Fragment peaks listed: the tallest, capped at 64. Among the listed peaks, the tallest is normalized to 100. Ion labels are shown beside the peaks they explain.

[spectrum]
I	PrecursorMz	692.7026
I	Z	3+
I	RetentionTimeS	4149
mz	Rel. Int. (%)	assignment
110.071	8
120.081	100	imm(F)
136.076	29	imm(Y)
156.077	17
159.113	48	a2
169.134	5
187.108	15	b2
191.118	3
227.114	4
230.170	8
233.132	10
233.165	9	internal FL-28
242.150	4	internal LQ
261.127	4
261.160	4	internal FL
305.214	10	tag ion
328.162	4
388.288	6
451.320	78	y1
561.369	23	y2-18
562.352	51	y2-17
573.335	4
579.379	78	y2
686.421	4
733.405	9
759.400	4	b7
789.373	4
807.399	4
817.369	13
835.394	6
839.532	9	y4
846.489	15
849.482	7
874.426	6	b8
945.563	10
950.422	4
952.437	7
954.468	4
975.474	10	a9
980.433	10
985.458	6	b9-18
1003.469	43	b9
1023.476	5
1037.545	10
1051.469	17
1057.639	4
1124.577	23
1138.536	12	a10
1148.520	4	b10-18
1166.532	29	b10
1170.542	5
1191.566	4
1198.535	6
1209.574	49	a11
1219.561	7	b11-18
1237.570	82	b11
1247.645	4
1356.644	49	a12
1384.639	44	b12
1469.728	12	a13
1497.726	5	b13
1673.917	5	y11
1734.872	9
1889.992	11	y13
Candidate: SVTDSIRDEYAFLQK[TMTpro]
Reliability: firm
Molecular formula: C86[13C]7H147N21[15N]2O30
Calculated mass: 2075.0860 Da
Precursor mass error: -0.0 ppm
Intensity explained: 77%
Protein match: Dynamin-1-like protein (Dnm1l, O35303)
Species: Rattus norvegicus
Order not shown by the fragments: S1-V2, T3-D4, S5-R7

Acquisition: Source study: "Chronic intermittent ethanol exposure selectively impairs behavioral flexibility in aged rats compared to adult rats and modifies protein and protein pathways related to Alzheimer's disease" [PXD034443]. Organism(s): Rattus norvegicus. Conditions of this sample: material: hippocampus; time: young adult (8 weeks old at start); tmt mix: ethanol gavage and water gavage rats; fraction: 18. The peptides come from proteins digested with trypsin. Which instrument? Q Exactive HF.